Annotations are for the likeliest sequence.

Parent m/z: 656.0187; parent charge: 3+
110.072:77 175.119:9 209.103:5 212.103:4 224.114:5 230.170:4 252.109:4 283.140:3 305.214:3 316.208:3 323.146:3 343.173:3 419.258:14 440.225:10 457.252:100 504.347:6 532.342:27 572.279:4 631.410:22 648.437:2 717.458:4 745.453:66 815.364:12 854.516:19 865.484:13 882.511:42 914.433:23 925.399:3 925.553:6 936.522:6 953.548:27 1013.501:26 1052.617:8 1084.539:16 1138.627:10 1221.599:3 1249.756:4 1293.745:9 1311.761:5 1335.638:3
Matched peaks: y1 175.119; y4 457.252; y5 572.279; y7 815.364; y8 914.433; y9 1013.501; y10 1084.539; y11 1221.599; y12 1335.638; b1 419.258; b2 532.342; b3 631.410; b4 745.453; b5 882.511; b6 953.548; b7 1052.617; y3-NH3 343.173; y4-NH3 440.225; b5-NH3 865.484; b6-NH3 936.522; a2 504.347; a4 717.458; a5 854.516; a6 925.553; internal-HA 209.103; internal-PN 212.103; internal-NH-CO 224.114; internal-NH 252.109; internal-PNA 283.140; internal-NHA 323.146; Imm-H 110.072; whole tag 305.214
Call: [TMTpro]-NIVNHAVVNEDPNAR - 99%
Formula: C77[13C]7H137N25[15N]2O27; Calculated monoisotopic mass: 1965.0353 Da; Mass error: -0.5 ppm; Explained intensity: 93%; Bonds covered: 11 of 14; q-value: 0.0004; Stretches of unproven order: N9-E10, P12-A14

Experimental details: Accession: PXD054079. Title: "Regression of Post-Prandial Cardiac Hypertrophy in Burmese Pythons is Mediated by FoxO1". Species of origin: Python bivittatus. Sample conditions: material: heart ventricle tissue; mixed: pooled feeding timepoints (TMT multiplex). Digestion enzyme: trypsin. Acquired on Q Exactive HF-X. Fragment peaks have been charge-reduced to 1+ wherever their charge could be determined.